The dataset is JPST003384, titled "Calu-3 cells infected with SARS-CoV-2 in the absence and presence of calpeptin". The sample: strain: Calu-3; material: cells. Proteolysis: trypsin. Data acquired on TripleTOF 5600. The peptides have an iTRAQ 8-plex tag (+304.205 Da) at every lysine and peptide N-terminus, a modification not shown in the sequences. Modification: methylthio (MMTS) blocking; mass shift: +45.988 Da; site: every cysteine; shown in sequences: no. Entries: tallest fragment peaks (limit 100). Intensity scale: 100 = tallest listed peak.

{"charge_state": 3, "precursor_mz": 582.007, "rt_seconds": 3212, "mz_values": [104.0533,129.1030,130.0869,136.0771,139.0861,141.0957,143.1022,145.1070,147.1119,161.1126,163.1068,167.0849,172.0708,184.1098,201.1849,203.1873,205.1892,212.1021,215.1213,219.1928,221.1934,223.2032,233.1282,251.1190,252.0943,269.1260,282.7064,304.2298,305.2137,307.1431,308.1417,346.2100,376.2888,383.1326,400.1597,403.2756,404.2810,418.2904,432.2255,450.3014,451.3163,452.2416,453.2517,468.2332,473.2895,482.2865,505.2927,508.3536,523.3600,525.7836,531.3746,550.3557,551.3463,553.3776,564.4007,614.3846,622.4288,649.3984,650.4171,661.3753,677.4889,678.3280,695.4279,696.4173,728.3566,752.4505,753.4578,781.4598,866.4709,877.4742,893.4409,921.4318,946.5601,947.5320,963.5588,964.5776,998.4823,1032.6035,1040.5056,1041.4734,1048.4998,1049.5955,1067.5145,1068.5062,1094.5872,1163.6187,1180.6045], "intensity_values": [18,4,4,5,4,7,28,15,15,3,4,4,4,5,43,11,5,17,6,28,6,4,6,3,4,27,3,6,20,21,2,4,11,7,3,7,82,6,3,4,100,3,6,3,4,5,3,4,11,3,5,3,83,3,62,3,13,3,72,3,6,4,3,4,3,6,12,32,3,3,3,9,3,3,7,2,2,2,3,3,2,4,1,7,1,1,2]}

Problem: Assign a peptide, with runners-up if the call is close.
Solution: VFVMPNGMLK - 99%

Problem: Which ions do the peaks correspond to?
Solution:
451.3163	y1
551.3463	b2
404.2810	b1
650.4171	b3
564.4007	y2
781.4598	b4
269.1260	internal-PNG
305.2137	whole tag
104.0533	immonium M
212.1021	internal-PN
622.4288	a3
753.4578	a4
376.2888	a1
523.3600	a2
963.5588	y6
752.4505	y4
184.1098	internal-PN-CO
482.2865	y6++
1049.5955	b7
172.0708	internal-NG
282.7064	y2++
1180.6045	b8
1094.5872	y7

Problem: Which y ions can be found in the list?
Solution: y1, y2, y4, y6 and y7.

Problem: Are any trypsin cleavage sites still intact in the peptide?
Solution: No site was missed.

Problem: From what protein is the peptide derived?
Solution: Proteasome activator complex subunit 3 (PSME3, P61289), residues 101 to 110.

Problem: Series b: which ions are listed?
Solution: b1, b2, b3, b4, b7 and b8.